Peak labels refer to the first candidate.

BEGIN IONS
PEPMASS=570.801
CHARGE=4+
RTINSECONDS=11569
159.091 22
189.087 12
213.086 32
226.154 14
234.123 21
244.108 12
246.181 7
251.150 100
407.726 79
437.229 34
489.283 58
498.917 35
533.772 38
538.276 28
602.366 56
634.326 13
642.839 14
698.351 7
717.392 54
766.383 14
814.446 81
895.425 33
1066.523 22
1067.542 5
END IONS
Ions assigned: y2 +VK 246.181 | y4 +GW 489.283 | y5 +L 602.366 | y6 +D 717.392 | y7 +P 814.446 | y7(2+) 407.726 | b2 +LH 251.150 | b3 +W 437.229 | b4 +T 538.276 | b6 +ID 766.383 | b7 +E 895.425 | b10(2+) +PKF 634.326 | b11(2+) +Q 698.351 | b18(2+) 1067.542 | internal PD 213.086 | internal PK 226.154 | internal GW 244.108 | immonium W 159.091
Possible peptides:
1. LHWTIDEPKFQAPDLGWVK [secure]
Modified residues: none | Elemental formula: C109H158N26O28 | Calculated mass: 2279.1739 Da | Explained intensity: 82% | Source protein: Glucans biosynthesis protein G (opgG, Q88D03) | Protein positions: 380-398 | Neutral mass: 2279.175 Da

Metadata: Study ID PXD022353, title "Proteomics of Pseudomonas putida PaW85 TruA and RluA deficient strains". Organism of origin: Pseudomonas putida KT2440. Experimental condition: strain: PaW85 (KT2440 isogenic); material: whole cells; genotype: rluA deletion; medium: M9 glucose + casamino acids; time: mid-log phase. Digestion protease: trypsin. Measured on LTQ Orbitrap XL.